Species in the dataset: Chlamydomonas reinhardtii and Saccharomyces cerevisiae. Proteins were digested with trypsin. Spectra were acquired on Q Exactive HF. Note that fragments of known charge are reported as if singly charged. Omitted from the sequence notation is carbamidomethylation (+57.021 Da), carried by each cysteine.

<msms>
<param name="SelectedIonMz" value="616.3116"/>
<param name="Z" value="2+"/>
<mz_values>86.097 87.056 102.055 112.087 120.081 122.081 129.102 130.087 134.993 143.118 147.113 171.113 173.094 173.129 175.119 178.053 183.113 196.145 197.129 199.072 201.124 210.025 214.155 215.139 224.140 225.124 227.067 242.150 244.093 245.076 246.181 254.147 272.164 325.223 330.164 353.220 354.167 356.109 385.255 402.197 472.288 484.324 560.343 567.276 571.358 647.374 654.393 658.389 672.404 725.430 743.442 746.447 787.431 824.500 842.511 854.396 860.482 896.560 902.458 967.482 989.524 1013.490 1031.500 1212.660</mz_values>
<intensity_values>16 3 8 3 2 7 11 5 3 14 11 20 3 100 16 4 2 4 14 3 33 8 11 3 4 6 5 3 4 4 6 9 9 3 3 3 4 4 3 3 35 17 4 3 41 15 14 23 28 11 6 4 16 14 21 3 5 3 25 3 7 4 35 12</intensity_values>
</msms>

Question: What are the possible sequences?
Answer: SIEDESSPLVR, probability 99%

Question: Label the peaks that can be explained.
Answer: 175.12 y1; 484.32 y4; 571.36 y5; 658.39 y6; 787.43 y7; 902.46 y8; 1031.50 y9; 201.12 b2; 330.16 b3; 1013.49 y9-H2O; 183.11 b2-H2O; 173.13 a2; 227.07 int(ED-H2O); 245.08 int(ED); 86.10 imm. L/I; 102.06 imm. E; 112.09 imm. R-NH3

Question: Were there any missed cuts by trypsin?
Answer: It has none.

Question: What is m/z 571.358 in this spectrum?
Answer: The peak at m/z 571.358 is the ion y5, which here means the last 5 residues (SPLVR), charge 1+.